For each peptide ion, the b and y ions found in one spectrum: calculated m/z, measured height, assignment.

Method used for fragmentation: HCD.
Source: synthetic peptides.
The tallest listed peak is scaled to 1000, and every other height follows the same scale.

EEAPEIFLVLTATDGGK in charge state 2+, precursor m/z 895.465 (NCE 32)
1121.620; I=1000 "y11" / 762.399; I=810 "y8" / 861.468; I=660 "y9" / 974.552; I=640 "y10" / 649.315; I=570 "y7" / 1234.704; I=350 "y12" /
1460.800; I=350 "y14" / 259.092; I=300 "b2" / 548.267; I=300 "y6" / 261.156; I=260 "y3" / 477.230; I=230 "y5" / 730.903; I=160 "y14^2+" /
376.183; I=130 "y4" / 330.130; I=120 "b3" / 1363.747; I=120 "y13" / 669.309; I=90 "b6" / 556.225; I=70 "b5" / 816.377; I=50 "b7" /
1531.837; I=40 "y15" / 147.113; I=30 "y1" / 204.134; I=30 "y2" / 766.422; I=30 "y15^2+" / 929.461; I=30 "b8" / 427.182; I=20 "b4" /
1028.530; I=20 "b9"

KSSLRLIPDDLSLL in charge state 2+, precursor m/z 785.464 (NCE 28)
663.375; I=1000 "b12^2+" / 719.917; I=800 "b13^2+" / 798.520; I=690 "b7" / 619.859; I=380 "b11^2+" / 772.409; I=380 "y7" / 563.317; I=270 "b10^2+" /
245.186; I=220 "y2" / 1125.626; I=140 "b10" / 1238.710; I=110 "b11" / 1325.742; I=90 "b12" / 685.436; I=50 "b6" / 1010.599; I=50 "b9" /
332.218; I=40 "y3" / 445.302; I=40 "y4" / 132.102; I=30 "y1" / 572.352; I=30 "b5" / 1441.826; I=30 "y13" / 216.134; I=20 "b2" /
505.803; I=20 "b9^2+" / 895.572; I=20 "b8" / 560.329; I=10 "y5"

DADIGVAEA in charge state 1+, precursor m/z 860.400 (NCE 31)
302.098; I=1000 "b3" / 472.204; I=790 "b5" / 571.272; I=320 "b6" / 187.071; I=150 "b2" / 415.182; I=150 "b4" / 290.135; I=140 "y3" /
642.309; I=130 "b7" / 219.098; I=80 "y2"

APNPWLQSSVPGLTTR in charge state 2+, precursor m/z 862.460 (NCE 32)
644.373; I=1000 "y6" / 1045.564; I=1000 "y10" / 917.505; I=730 "y9" / 1158.648; I=680 "y11" / 1441.780; I=410 "y13" / 830.473; I=300 "y8" /
721.394; I=230 "y13^2+" / 1344.727; I=170 "y12" / 283.140; I=160 "b3" / 743.441; I=150 "y7" / 1555.823; I=150 "y14" / 169.097; I=120 "b2" /
175.119; I=110 "y1" / 679.356; I=100 "b6" / 377.214; I=90 "y3" / 566.272; I=90 "b5" / 380.193; I=60 "b4" / 276.167; I=40 "y2" /
547.320; I=40 "y5" / 807.415; I=40 "b7" / 826.941; I=30 "y15^2+" / 490.298; I=20 "y4" / 894.447; I=20 "b8" / 1080.547; I=20 "b10" /
523.285; I=10 "y10^2+"

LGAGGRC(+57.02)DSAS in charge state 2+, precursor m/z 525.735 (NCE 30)
937.379; I=1000 "y10" / 171.113; I=630 "b2" / 809.321; I=560 "y8" / 880.358; I=480 "y9" / 874.384; I=260 "b9" / 106.050; I=250 "y1" /
945.421; I=190 "b10" / 242.150; I=180 "b3" / 177.087; I=170 "y2" / 437.695; I=170 "b9^2+" / 787.352; I=170 "b8" / 440.683; I=140 "y9^2+" /
473.214; I=120 "b10^2+" / 752.299; I=120 "y7" / 469.193; I=100 "y10^2+"

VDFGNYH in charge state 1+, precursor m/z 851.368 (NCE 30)
156.077; I=1000 "y1" / 319.140; I=940 "y2" / 637.273; I=670 "y5" / 533.235; I=240 "b5" / 490.204; I=210 "y4" / 696.299; I=210 "b6" /
433.183; I=170 "y3" / 752.300; I=90 "y6" / 215.103; I=70 "b2"

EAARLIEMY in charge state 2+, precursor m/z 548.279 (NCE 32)
783.436; I=1000 "b7" / 182.081; I=590 "y1" / 914.476; I=330 "b8" / 654.393; I=180 "b6" / 313.122; I=160 "y2" / 895.471; I=120 "y7" /
541.309; I=70 "b5" / 428.225; I=50 "b4" / 824.433; I=20 "y6"

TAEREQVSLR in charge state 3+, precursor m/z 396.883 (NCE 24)
508.778; I=1000 "y8^2+" / 544.296; I=700 "y9^2+" / 375.235; I=130 "y3" / 173.092; I=100 "b2" / 444.257; I=90 "y7^2+" / 474.303; I=60 "y4" /
175.119; I=40 "y1" / 715.337; I=40 "b6" / 358.172; I=20 "b6^2+" / 288.203; I=10 "y2" / 587.278; I=10 "b5"

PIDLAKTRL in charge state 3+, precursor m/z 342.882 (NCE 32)
588.383; I=1000 "y5" / 389.251; I=880 "y3" / 326.171; I=870 "b3" / 517.346; I=740 "y4" / 211.144; I=490 "b2" / 816.494; I=420 "y7" /
408.751; I=320 "y7^2+" / 701.467; I=320 "y6" / 132.102; I=200 "y1" / 351.237; I=200 "y6^2+" / 294.695; I=170 "y5^2+" / 288.203; I=120 "y2" /
439.255; I=120 "b4" / 465.293; I=120 "y8^2+"

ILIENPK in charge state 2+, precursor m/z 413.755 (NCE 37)
244.166; I=1000 "y2" / 600.335; I=270 "y5" / 358.208; I=260 "y3" / 227.175; I=180 "b2" / 487.251; I=160 "y4" / 147.113; I=120 "y1" /
713.419; I=100 "y6"

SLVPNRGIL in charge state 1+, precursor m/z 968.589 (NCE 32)
669.404; I=1000 "y6" / 667.389; I=768 "b6" / 837.494; I=348 "b8" / 201.123; I=246 "b2" / 458.309; I=203 "y4" / 768.473; I=174 "y7" /
300.192; I=116 "b3"

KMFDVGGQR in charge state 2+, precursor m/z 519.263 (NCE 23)
909.425; I=1000 "y8" / 778.384; I=750 "y7" / 516.289; I=250 "y5"

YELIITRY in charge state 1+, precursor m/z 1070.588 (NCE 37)
293.113; I=1000 "b2" / 406.197; I=660 "b3" / 907.525; I=480 "y7" / 519.281; I=110 "b4" / 778.482; I=90 "y6" / 338.182; I=40 "y2" /
889.514; I=40 "b7" / 439.230; I=30 "y3" / 552.314; I=30 "y4" / 182.081; I=10 "y1" / 665.398; I=10 "y5"

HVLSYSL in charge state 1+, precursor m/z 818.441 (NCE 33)
237.135; I=1000 "b2" / 350.219; I=300 "b3" / 582.313; I=190 "y5" / 437.251; I=180 "b4" / 600.314; I=90 "b5" / 687.346; I=80 "b6" /
219.134; I=50 "y2" / 382.197; I=50 "y3" / 469.229; I=40 "y4"